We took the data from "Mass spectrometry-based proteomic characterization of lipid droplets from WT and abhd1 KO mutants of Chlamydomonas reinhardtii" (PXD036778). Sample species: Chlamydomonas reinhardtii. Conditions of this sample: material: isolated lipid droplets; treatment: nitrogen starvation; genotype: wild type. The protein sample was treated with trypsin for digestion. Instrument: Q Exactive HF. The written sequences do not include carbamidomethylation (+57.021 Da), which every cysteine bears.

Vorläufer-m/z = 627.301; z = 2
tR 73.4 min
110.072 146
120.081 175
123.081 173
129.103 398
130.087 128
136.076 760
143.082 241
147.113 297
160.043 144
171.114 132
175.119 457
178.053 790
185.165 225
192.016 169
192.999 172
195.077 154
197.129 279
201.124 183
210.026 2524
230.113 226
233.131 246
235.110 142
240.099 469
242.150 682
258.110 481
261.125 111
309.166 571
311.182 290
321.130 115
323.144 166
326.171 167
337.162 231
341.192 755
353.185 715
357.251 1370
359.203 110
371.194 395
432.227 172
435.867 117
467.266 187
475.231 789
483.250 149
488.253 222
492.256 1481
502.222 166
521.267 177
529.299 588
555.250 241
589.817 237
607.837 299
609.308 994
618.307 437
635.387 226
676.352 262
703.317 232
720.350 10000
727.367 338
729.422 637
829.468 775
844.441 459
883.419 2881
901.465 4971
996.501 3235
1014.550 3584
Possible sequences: {"QELYPMPYGR": "high"}
Mods: none; Source protein: Terpene cyclase/mutase family member (CHLRE_01g011100v5, A0A2K3E5J2); Protein positions: 289-298; Taxon: Chlamydomonas reinhardtii
Peak annotations: 136.076 immonium Y, 175.119 y1, 230.113 a2, 233.131 int(YP-CO), 240.099 b2-H2O, 258.110 b2, 261.125 int(YP), 353.185 b3-H2O, 371.194 b3, 475.231 y4-NH3, 492.256 y4, 720.350 y6, 883.419 y7, 996.501 y8